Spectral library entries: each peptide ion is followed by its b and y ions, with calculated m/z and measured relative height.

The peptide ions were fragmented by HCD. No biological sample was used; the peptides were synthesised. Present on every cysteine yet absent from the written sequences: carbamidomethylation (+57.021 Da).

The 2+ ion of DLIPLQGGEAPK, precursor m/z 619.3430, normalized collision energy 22
147.1128 1 y1+
229.1183 43 b2+
244.1656 2 y2+
315.2027 1 y3+
342.2024 29 b3+
400.2191 1 y8++
439.2551 1 b4+
448.7455 100 y9++
501.2667 1 y5+
505.2875 15 y10++
552.3392 1 b5+
558.2882 4 y6+
680.3978 1 b6+
686.3468 4 y7+
799.4308 1 y8+
896.4836 94 y9+
923.4833 1 b9+
994.5204 1 b10+
1009.5677 3 y10+

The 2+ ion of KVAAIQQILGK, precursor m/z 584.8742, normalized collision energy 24
147.1128 6 y1+
204.1343 27 y2+
228.1707 20 b2+
299.2078 9 b3+
317.2183 15 y3+
370.2449 7 b4+
426.7687 3 b8++
430.3024 4 y4+
471.2926 1 y9++
483.3289 13 b5+
520.8268 4 y10++
558.3610 8 y5+
611.3875 5 b6+
686.4196 23 y6+
739.4461 6 b7+
799.5036 20 y7+
852.5302 15 b8+
870.5407 22 y8+
941.5778 100 y9+
965.6143 25 b9+
1022.6357 6 b10+
1040.6462 44 y10+

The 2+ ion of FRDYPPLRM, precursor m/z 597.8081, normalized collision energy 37
150.0583 23 y1+
304.1768 27 b2+
340.1635 66 b5++
388.6899 19 b6++
419.2037 72 b3+
516.2963 19 y4+
523.2825 18 b8++
524.2739 23 y8++
582.2671 100 b4+
613.3490 89 y5+
679.3198 16 b5+
776.4124 96 y6+
889.4567 27 b7+
891.4393 49 y7+

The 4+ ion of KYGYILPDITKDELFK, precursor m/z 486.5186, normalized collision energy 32
147.1128 18 y1+
292.1656 2 b2+
294.1812 11 y2+
326.1711 12 y5++
349.1870 3 b3+
370.2010 1 y9+++
402.5519 31 y10+++
407.2653 4 y3+
440.2466 2 y11+++
440.7424 5 y7++
497.2844 12 y8++
512.2504 27 b4+
536.3079 6 y4+
554.7979 18 y9++
603.3243 100 y10++
625.3344 74 b5+
651.3348 12 y5+
659.8663 8 y11++
738.4185 7 b6+
779.4298 10 y6+
880.4775 22 y7+
993.5615 12 y8+
1108.5885 11 y9+

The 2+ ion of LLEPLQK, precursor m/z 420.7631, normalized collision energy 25
147.1128 6 y1+
227.1754 60 b2+
243.1577 1 y4++
275.1714 10 y2+
307.6790 1 y5++
356.2180 7 b3+
364.2211 3 y6++
388.2554 5 y3+
453.2708 1 b4+
485.3082 74 y4+
566.3548 1 b5+
614.3508 100 y5+
694.4134 1 b6+
727.4349 43 y6+

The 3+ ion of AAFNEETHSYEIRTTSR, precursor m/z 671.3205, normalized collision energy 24
143.0815 18 b2+
175.1190 8 y1+
290.1499 14 b3+
367.2194 51 y6++
404.1928 9 b4+
431.7407 3 y7++
513.2723 9 y8++
533.2354 10 b5+
556.7884 28 y9++
625.3178 45 y10++
675.8417 64 y11++
740.3630 86 y12++
763.3257 2 b7+
774.8575 2 b13++
804.8843 75 y13++
861.9057 100 y14++
900.3846 4 b8+
919.4212 3 b16++
935.4399 49 y15++
970.9585 4 y16++
1279.5226 10 b11+

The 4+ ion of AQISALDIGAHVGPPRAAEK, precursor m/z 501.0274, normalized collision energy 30
147.1128 99 y1+
200.1030 27 b2+
313.1870 12 b3+
378.2122 10 y11+++
384.7218 11 y7++
397.2194 12 y12+++
413.2325 11 y8++
434.9141 25 y13+++
462.7667 11 y9++
471.2562 8 b5+
473.2564 22 y14+++
510.9511 12 y15+++
531.2961 41 y10++
539.2880 9 b11++
595.3254 100 y12++
601.3355 40 y18+++
651.8675 77 y13++
709.3810 80 y14++
765.9230 39 y15++
768.4363 28 y7+
792.4363 13 b16++
801.4415 20 y16++
825.4577 81 y8+
844.9576 34 y17++
924.5261 29 y9+

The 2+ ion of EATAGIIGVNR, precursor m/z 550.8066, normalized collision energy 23
175.1190 2 y1+
201.0870 11 b2+
289.1619 12 y2+
302.1347 12 b3+
373.1718 9 b4+
388.2303 7 y3+
400.2429 3 y8++
430.1932 6 b5+
445.2518 72 y4+
450.7667 16 y9++
486.2853 2 y10++
543.2773 15 b6+
558.3358 100 y5+
656.3614 10 b7+
671.4199 17 y6+
713.3828 1 b8+
728.4413 71 y7+
799.4785 27 y8+
812.4512 2 b9+
900.5261 22 y9+

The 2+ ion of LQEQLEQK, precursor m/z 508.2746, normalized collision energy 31
147.1128 19 y1+
242.1499 46 b2+
275.1714 14 y2+
371.1925 12 b3+
404.2140 11 y3+
451.7325 9 y7++
499.2511 10 b4+
517.2980 16 y4+
612.3351 3 b5+
645.3566 17 y5+
741.3777 3 b6+
774.3992 100 y6+
902.4578 18 y7+

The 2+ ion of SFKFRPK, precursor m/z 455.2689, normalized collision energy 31
147.1128 2 y1+
235.1077 10 b2+
244.1656 8 y2+
274.1712 2 y4++
333.6897 2 b5++
338.2187 38 y5++
363.2027 1 b3+
382.2161 1 b6++
400.2667 12 y3+
411.7529 20 y6++
510.2711 3 b4+
547.3351 100 y4+
666.3722 4 b5+
675.4301 82 y5+
822.4985 2 y6+

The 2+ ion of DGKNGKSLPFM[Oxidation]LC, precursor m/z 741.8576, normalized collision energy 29
173.0557 1 b2+
179.0485 81 y1+
292.1326 86 y2+
301.1506 15 b3+
415.1936 17 b4+
439.1680 28 y3+
449.2431 1 b9++
472.2150 10 b5+
506.2537 5 y8++
522.7773 5 b10++
586.2364 7 y4+
596.2950 42 b11++
600.3100 20 b6+
652.8370 36 b12++
655.8334 9 y11++
683.2891 100 y5+
687.3420 10 b7+
796.3732 9 y6+
800.4261 69 b8+
883.4052 3 y7+
897.4789 5 b9+
1011.5002 3 y8+
1044.5472 14 b10+
1068.5216 10 y9+
1182.5646 16 y10+
1191.5826 17 b11+
1304.6667 7 b12+